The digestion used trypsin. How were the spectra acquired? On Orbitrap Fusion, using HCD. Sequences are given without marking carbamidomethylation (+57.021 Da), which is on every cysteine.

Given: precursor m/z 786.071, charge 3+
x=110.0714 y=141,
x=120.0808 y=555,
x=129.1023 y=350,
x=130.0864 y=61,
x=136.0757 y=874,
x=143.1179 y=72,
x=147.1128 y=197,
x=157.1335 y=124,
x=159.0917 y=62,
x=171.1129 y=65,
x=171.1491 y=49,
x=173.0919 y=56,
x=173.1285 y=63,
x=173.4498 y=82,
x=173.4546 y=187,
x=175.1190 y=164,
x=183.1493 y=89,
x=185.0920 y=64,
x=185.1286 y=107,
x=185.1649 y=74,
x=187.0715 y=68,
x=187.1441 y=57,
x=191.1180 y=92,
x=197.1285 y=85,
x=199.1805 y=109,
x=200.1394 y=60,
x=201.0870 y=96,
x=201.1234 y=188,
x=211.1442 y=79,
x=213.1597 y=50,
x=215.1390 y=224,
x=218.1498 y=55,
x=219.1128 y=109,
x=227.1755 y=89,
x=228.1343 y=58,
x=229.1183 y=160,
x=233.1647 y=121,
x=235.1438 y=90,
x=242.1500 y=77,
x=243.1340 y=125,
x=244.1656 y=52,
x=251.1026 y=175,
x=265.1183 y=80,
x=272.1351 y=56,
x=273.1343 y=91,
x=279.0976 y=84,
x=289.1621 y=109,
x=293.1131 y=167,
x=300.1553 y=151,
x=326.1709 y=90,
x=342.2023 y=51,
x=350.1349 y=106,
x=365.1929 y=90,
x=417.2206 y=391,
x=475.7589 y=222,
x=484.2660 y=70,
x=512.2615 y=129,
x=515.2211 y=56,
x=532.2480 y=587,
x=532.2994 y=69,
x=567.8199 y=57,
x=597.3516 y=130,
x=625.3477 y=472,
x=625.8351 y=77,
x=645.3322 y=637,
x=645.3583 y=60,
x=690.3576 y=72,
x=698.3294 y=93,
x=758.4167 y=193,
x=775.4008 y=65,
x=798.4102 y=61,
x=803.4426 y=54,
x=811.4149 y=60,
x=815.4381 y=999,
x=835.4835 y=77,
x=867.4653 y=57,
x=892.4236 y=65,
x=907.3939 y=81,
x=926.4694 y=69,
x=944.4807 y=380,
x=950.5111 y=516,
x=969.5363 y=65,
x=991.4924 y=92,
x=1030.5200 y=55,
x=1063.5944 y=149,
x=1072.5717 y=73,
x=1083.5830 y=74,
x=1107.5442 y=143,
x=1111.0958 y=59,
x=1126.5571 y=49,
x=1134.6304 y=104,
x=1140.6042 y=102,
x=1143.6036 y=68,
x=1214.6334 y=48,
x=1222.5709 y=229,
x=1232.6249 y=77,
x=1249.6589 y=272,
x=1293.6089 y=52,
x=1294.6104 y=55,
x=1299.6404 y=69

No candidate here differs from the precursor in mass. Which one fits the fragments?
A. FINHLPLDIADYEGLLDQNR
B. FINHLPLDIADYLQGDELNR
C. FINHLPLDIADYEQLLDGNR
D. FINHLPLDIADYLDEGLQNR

Candidate A. The matched b and y ions number 21 for A, 17 for B, 18 for C and 18 for D.

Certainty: secure
Assigned peaks:
y1: 175.1190
y2: 289.1621
y3: 417.2206
y4: 532.2480
y5: 645.3322
y6: 758.4167
y7: 815.4381
y8: 944.4807
y9: 1107.5442
y10: 1222.5709
y11: 1293.6089
b4: 512.2615
b5: 625.3477
b7: 835.4835
b8: 950.5111
b8^2: 475.7589
b9: 1063.5944
b9^2: 532.2994
b10: 1134.6304
b10^2: 567.8199
b11: 1249.6589
y2-NH3: 272.1351
y4-NH3: 515.2211
y7-NH3: 798.4102
y8-H2O: 926.4694
b11-NH3: 1232.6249
a2: 233.1647
a4: 484.2660
a5: 597.3516
int GL-CO: 143.1179
int IA-CO: 157.1335
int GL: 171.1129
int LP-CO: 183.1493
int IA: 185.1286
int AD: 187.0715
int LL-CO: 199.1805
int IN-CO: 200.1394
int LD-CO: 201.1234
int LP: 211.1442
int LL: 227.1755
int IN: 228.1343
int LD: 229.1183
int DY-CO: 251.1026
int YE-CO: 265.1183
int DY: 279.0976
int YE: 293.1131
int DIA: 300.1553
int PLD: 326.1709
int LDI: 342.2023
int ADY: 350.1349
int INH: 365.1929
imm(H): 110.0714
imm(F): 120.0808
imm(Y): 136.0757
y11 iso1: 1294.6104